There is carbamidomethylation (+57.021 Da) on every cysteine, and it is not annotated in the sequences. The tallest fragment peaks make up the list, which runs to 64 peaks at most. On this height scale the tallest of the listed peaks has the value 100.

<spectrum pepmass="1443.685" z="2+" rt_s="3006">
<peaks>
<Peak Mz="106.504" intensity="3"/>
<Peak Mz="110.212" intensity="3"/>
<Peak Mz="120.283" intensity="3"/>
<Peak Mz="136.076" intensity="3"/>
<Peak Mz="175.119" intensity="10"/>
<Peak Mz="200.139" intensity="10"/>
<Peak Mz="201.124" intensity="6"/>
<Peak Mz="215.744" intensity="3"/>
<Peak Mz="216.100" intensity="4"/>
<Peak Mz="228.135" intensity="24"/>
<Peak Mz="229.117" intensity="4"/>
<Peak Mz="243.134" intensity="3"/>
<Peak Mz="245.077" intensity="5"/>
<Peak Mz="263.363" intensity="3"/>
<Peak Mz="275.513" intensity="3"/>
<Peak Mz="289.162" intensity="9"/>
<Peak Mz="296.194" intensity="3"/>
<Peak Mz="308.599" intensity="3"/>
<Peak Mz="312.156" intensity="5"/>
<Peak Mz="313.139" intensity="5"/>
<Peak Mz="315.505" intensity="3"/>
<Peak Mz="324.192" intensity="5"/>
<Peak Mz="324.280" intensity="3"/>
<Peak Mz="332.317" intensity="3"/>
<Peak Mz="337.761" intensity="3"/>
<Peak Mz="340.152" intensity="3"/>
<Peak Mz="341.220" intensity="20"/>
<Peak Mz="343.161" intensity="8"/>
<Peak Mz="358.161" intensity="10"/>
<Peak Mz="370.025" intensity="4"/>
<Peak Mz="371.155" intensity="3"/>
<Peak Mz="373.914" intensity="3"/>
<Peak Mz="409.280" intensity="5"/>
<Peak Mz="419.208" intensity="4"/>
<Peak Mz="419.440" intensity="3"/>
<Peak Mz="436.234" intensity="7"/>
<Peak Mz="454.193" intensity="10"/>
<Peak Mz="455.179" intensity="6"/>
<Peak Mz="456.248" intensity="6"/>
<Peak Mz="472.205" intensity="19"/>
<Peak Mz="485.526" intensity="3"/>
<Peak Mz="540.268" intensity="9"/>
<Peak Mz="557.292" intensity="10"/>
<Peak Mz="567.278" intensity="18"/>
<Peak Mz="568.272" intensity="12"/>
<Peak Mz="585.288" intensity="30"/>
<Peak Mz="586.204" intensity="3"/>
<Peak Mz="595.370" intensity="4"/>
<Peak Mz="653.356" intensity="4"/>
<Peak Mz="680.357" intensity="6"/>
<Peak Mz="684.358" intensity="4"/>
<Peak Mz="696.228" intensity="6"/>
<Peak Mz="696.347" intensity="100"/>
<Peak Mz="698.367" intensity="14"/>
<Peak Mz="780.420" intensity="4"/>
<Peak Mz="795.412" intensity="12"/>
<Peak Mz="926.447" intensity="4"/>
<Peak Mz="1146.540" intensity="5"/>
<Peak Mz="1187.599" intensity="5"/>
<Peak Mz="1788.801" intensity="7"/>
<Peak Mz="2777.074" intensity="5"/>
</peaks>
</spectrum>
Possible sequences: {"EDINLIVSNTPEAENTGYMVPYFNR": 0.99}
Elemental formula: C127H192N32O43S
Monoisotopic mass: 2885.3542 Da
Bonds covered: 12 of 24
Protein's organism: Salmo salar
Residues the ladder does not order: E1-D2, V7-T16, G17-Y18, P21-Y22
What each peak is:
Y immonium: 136.076
y1: 175.119
int. IN-CO: 200.139
int. DI-CO: 201.124
int. NT: 216.100
int. IN: 228.135
int. DI: 229.117
b2: 245.077
y2: 289.162
b3-H2O: 340.152
int. INL: 341.220
int. DIN: 343.161
b3: 358.161
y3-NH3: 419.208
y3: 436.234
b4-H2O: 454.193
b4-NH3: 455.179
int. DINL: 456.248
b4: 472.205
a5: 557.292
b5-H2O: 567.278
b5: 585.288
b6-H2O: 680.357
y5: 696.347
b6: 698.367
b7-NH3: 780.420
y6: 795.412
y7: 926.447
y9: 1146.540

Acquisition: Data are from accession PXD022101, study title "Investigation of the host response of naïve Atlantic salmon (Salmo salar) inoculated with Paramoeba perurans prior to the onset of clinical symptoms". The material is from Salmo salar. Recorded for this sample: material: blood serum. Digestion of the proteins employed trypsin. The spectra come from Q Exactive, and fragmentation was by HCD.